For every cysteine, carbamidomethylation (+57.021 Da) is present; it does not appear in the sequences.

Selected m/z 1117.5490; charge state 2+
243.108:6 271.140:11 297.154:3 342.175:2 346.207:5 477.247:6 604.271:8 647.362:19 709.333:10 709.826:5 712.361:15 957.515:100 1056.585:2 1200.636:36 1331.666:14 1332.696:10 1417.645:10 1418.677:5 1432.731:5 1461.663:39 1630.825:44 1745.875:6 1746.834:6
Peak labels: {"346.207": "y3+", "477.247": "y4+", "957.515": "y9+", "1056.585": "y10+", "1200.636": "y12+", "1331.666": "y13+", "1432.731": "y14+", "1630.825": "y16+", "271.140": "b3+", "342.175": "b4+", "604.271": "b6+", "243.108": "internal-NGA"}
Sequence: VNGAFDPTTMGSVPNVGLMAQK
Probability correct: 0.99
Modifications: none
Elemental formula: C96H156N26O31S2
Mass error: -1.6 ppm
Share of listed intensity explained: 65%
Species: Pseudomonas putida
Neutral mass: 2233.083 Da

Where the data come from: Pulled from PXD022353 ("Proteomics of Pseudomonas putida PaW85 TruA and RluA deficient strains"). Material from Pseudomonas putida KT2440 was analysed. Conditions of this sample: strain: PaW85 (KT2440 isogenic); material: whole cells; genotype: wild type; medium: M9 glucose + casamino acids; time: mid-log phase. Proteolytic enzyme: trypsin. MS/MS acquired on LTQ Orbitrap XL.